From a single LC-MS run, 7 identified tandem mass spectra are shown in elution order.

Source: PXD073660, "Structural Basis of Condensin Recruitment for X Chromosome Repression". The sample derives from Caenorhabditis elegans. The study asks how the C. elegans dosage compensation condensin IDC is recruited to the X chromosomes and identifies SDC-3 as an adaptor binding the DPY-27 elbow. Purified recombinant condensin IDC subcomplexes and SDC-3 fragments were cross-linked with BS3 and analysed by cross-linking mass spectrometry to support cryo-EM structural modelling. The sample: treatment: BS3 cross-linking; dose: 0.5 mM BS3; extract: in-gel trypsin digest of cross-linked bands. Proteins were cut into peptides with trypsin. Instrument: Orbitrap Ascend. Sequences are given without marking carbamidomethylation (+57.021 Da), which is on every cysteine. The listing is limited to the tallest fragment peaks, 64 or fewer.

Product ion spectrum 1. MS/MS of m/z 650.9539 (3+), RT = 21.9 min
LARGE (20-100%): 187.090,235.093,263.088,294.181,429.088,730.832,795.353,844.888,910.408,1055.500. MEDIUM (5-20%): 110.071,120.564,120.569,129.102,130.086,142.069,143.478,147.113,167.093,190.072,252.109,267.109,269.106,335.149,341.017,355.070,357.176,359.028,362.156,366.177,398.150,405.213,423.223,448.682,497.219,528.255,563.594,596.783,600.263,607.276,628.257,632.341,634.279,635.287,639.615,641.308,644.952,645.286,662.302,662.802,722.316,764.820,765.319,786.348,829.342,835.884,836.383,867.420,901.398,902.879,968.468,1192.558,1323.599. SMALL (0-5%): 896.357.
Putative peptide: MMVEHMHSTSKNDEFK (confident, 99%)
Intensity explained: 76%; From protein: Condensin complex subunit 1 (dpy-28, Q9U2M1); Residues the ladder does not order: S10-D13
Matched peaks: 844.89 y14++, 910.41 y15++, 235.09 a2, 795.35 y13++, 263.09 b2, 294.18 y2, 730.83 y12++, 1055.50 y9, 1192.56 y10, 645.29 precursor-H2O+++ 13C, 147.11 y1, 829.34 b14++, 786.35 y13-H2O++, 867.42 y7, 607.28 y15+++, 129.10 y1-H2O, 644.95 precursor-H2O+++, 110.07 imm(H), 765.32 b13++ 13C, 968.47 y8, 366.18 internal VEH, 836.38 y14-H2O++ 13C, 563.59 y14+++, 269.11 internal HM, 662.80 y11++ 13C, 662.30 y11++, 901.40 y15-H2O++, 764.82 b13++, 362.16 b3, 835.88 y14-H2O++, 1323.60 y11, 497.22 internal MVEH, 130.09 y1-NH3, 628.26 b5, 423.22 y3, 902.88 b15++, 634.28 y5-H2O, 596.78 y10++, 722.32 y12-NH3++, 528.26 y9++, 405.21 y3-H2O, 600.26 a5, 448.68 b7++, 398.15 internal EHM, 267.11 internal EH, 896.36 b7

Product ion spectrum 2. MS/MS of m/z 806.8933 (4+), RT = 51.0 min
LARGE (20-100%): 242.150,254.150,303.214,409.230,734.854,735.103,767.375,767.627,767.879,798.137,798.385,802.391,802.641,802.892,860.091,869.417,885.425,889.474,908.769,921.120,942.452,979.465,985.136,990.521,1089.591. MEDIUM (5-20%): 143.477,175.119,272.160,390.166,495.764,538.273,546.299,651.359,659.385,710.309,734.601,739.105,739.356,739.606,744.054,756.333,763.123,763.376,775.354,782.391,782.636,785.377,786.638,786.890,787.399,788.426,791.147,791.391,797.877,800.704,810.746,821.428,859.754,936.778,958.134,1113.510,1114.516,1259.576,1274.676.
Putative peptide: GTLQTM(+15.99)M(+15.99)AENIRDNTELNAVTTELQDRK (confident, 99%)
Intensity explained: 57%; From protein: Chromosome condensation protein dpy-27 (dpy-27, P48996); Residues the ladder does not order: G1-T2, A8-E9, N10-L17, N18-A19, Q25-D26, R27-K28
Matched peaks: 802.64 precursor-NH3++++, 802.89 precursor-NH3++++ 13C, 942.45 y24+++, 990.52 y8, 802.39 precursor-H2O++++, 767.88 y26++++ 13C2, 985.14 y25+++, 767.63 y26++++ 13C, 254.15 b3-H2O, 767.38 y26++++, 908.77 y23+++, 889.47 y7, 1089.59 y9, 860.09 y22+++ 13C, 303.21 y2, 739.36 y25++++ 13C, 739.61 y25++++ 13C2, 788.43 y6, 859.75 y22+++, 659.39 y5, 744.05 y19+++, 739.11 y25++++, 1274.68 y11, 810.75 y21+++, 546.30 y4, 495.76 y8++, 272.16 b3
Likely also present: M(+15.99)TDGHVVLPYECISM(+15.99)IEPHR (3+, m/z 806.04): 175.12 y1, 409.23 y3, 538.27 y4, 651.36 y5, 756.33 b7, 869.42 b8, 885.43 y7

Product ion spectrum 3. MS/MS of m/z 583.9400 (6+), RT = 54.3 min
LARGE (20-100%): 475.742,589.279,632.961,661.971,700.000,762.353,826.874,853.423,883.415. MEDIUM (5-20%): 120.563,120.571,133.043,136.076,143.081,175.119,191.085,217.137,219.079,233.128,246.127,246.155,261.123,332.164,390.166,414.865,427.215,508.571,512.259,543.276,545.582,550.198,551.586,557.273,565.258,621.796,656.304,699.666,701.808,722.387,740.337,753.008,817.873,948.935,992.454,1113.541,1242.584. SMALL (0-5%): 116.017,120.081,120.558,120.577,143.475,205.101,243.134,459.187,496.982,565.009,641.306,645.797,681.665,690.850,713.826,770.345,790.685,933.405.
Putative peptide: MTDGHVVLPYECISMIEPHREAYEEHEAR (confident, 99%)
Intensity explained: 81%; From protein: Chromosome condensation protein dpy-27 (dpy-27, P48996); Residues the ladder does not order: M1-V7, H19-A22, H26-E27
Matched peaks: 661.97 y16+++, 762.35 y12++, 853.42 b8, 883.42 y14++, 826.87 y13++, 700.00 y17+++ 13C, 632.96 y15+++, 589.28 y14+++, 475.74 b9++, 508.57 y12+++, 133.04 imm(C(cam)), 699.67 y17+++, 992.45 y16++, 191.09 internal SM-CO, 136.08 imm(Y), 390.17 internal PYE, 621.80 b11++, 753.01 y18+++, 701.81 b12++, 1242.58 b11, 557.27 b10++, 1113.54 b10, 740.34 b7, 427.22 b8++, 233.13 internal PY-CO, 246.16 y2, 551.59 y13+++, 948.94 y15++, 219.08 internal SM, 175.12 y1, 550.20 internal PYEC, 332.16 internal ISM, 261.12 internal PY, 817.87 y13-H2O++, 512.26 y4, 641.31 y5, 933.41 y7, 713.83 y11++, 243.13 internal IE, 205.10 a2, 770.35 y6

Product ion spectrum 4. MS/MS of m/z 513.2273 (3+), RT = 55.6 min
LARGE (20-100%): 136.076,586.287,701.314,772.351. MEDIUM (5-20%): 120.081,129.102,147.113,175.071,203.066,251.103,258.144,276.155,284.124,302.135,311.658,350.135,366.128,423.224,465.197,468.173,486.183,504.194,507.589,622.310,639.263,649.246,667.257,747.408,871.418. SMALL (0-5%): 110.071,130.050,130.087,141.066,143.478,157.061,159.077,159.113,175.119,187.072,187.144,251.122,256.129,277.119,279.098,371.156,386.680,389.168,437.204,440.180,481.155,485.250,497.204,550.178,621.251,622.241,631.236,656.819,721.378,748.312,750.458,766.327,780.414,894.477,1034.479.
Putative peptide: DSVSDYVADYFEK (confident, 99%)
Intensity explained: 80%; From protein: Condensin complex subunit 1 (dpy-28, Q9U2M1); Residues the ladder does not order: D1-S2
Matched peaks: 772.35 y6, 136.08 imm(Y), 701.31 y5, 586.29 y4, 667.26 b6, 284.12 b3-H2O, 423.22 y3, 649.25 b6-H2O, 871.42 y7, 175.07 a2, 504.19 b5, 258.14 y2-H2O, 276.16 y2, 486.18 b5-H2O, 639.26 a6, 203.07 b2, 366.13 internal SDY, 147.11 y1, 302.14 b3, 251.10 internal DY-CO, 120.08 imm(F), 350.14 internal ADY, 129.10 y1-H2O, 465.20 internal VSDY, 766.33 b7, 371.16 b4-H2O, 279.10 internal DY, 1034.48 y8, 277.12 internal FE, 440.18 internal YFE, 389.17 b4, 187.07 internal AD, 748.31 b7-H2O, 386.68 y6++, 159.08 internal AD-CO, 130.09 y1-NH3, 497.20 internal ADYF

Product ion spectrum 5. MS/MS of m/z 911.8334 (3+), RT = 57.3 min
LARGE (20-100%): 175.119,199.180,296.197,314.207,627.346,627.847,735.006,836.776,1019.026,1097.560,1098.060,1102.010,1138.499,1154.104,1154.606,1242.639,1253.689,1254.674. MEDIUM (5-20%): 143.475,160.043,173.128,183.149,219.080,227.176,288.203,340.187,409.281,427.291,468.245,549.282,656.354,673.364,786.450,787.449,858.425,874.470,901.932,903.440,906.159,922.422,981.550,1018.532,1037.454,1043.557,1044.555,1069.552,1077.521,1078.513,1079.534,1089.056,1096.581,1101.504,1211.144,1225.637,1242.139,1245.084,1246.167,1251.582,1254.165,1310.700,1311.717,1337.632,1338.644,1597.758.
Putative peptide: IISILGTPTKLENEQDAYSRPLFK (fairly confident, 90%)
Intensity explained: 37%; From protein: Condensin complex subunit 1 (dpy-28, Q9U2M1); Residues the ladder does not order: G6-T7, P8-Q15, A17-K24
Matched peaks: 1098.06 y19++ 13C, 1154.61 y20++ 13C, 1019.03 y17++ 13C, 199.18 a2, 1097.56 y19++, 314.21 b3, 296.20 b3-H2O, 1154.10 y20++, 1018.53 y17++, 227.18 b2, 1254.17 y22++, 981.55 y8, 409.28 b4-H2O, 1089.06 y19-NH3++, 906.16 precursor-NH3+++, 1310.70 y23++, 427.29 b4, 1096.58 y9

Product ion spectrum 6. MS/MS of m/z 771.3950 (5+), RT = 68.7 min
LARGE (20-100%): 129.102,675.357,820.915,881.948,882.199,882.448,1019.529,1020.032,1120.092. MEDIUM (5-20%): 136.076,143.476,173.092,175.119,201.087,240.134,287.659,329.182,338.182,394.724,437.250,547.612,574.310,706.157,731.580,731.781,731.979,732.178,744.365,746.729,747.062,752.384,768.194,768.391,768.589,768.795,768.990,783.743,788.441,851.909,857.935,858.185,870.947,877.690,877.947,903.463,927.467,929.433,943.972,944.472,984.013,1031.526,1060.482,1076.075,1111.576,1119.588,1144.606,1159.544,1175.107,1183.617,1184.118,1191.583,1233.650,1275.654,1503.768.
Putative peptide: AEKPPPKAFCMMVQSLAINVHDLMLQDITHVYR (confident, 99%)
Intensity explained: 48%; From protein: Condensin complex subunit 1 (dpy-28, Q9U2M1); Residues the ladder does not order: A1-E2, P4-V13, N19-V20, D22-L23
Matched peaks: 1020.03 y17++ 13C, 1120.09 y19++ 13C, 675.36 y5, 1019.53 y17++, 820.92 y13++, 927.47 y15++, 984.01 y16++, 903.46 y7, 1119.59 y19++, 574.31 y4, 1184.12 y20++ 13C, 747.06 y19+++ 13C, 1076.08 y18++, 744.37 b13++, 338.18 y2, 1144.61 y9, 1031.53 y8, 788.44 y6, 329.18 b3, 944.47 b17++ 13C, 173.09 a2, 1183.62 y20++, 746.73 y19+++, 851.91 b15++, 1175.11 y20-NH3++, 437.25 y3, 943.97 b17++, 1503.77 y12, 547.61 y13+++, 1275.65 y10, 136.08 imm(Y), 394.72 y6++, 175.12 y1, 752.38 y12++, 201.09 b2, 287.66 y4++

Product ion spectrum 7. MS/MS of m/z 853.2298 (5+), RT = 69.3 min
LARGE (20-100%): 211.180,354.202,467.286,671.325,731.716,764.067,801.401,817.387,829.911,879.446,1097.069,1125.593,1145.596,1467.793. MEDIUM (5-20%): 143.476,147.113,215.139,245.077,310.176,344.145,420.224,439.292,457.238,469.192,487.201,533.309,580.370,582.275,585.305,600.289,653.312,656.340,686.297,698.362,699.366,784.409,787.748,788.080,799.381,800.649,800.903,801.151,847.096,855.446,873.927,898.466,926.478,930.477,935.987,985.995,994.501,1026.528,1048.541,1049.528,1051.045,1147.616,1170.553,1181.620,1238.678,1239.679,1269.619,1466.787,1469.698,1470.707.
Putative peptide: ELEDIALAADEVAELMTSAPPPQLVGPSAEMREEIQNIGK (fairly confident, 90%)
Intensity explained: 58%; From protein: Condensin complex subunit dpy-26 (dpy-26, G5EGE9); Residues the ladder does not order: E1-D4, D10-E11, A13-E14, L15-S18, P22-Q23, P27-G39
Matched peaks: 764.07 y21+++, 1145.60 y21++, 829.91 y15++, 1097.07 y20++, 731.72 y20+++, 801.40 y14++, 879.45 y16++, 671.33 b6, 1048.54 y19++, 855.45 b8, 788.08 y22+++ 13C, 935.99 y17++, 344.15 internal DEV, 784.41 b7, 457.24 y8-NH3++, 699.37 y19+++, 469.19 b4-H2O, 420.22 internal PPPQ, 600.29 b5, 926.48 b9, 1170.55 b11, 653.31 b6-H2O, 787.75 y22+++, 215.14 a2, 533.31 internal PPPQL, 147.11 y1, 1470.71 b14 13C, 245.08 internal ED, 1269.62 b12, 487.20 b4, 582.28 b5-H2O, 1469.70 b14